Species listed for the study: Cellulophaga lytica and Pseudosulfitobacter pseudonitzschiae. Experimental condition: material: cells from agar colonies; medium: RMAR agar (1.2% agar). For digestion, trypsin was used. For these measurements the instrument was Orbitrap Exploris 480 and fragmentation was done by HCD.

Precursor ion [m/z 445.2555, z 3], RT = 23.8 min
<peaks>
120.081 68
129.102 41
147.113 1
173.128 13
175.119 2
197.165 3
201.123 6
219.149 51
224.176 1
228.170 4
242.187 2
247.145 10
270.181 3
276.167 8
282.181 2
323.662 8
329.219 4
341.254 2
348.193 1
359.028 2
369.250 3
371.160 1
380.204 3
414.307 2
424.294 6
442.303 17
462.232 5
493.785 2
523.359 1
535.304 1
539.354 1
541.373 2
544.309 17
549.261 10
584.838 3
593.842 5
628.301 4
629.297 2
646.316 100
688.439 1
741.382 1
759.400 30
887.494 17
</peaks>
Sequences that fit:
1. FVTVKLPSGETR	99%
Mods: none
Monoisotopic mass: 1332.7402 Da
Precursor error: +3.4 ppm
Matched intensity: 85%
Bond coverage: 10 of 11
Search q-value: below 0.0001
Species: Cellulophaga lytica
Measured neutral mass: 1332.745 Da
Stretches of unproven order: G9-E10
Ion assignments:
mz,ion
175.12,y1
276.17,y2
462.23,y4
549.26,y5
646.32,y6
323.66,y6^2
759.40,y7
380.20,y7^2
887.49,y8
493.79,y9^2
544.31,y10^2
593.84,y11^2
247.15,b2
348.19,b3
688.44,b6
628.30,y6-18
741.38,y7-18
535.30,y10-18^2
584.84,y11-18^2
219.15,a2
173.13,internal VT-28
201.12,internal VT
228.17,internal VK
242.19,internal KL
329.22,internal TVK
341.25,internal VKL
371.16,internal PSGE
442.30,internal TVKL
120.08,Imm-F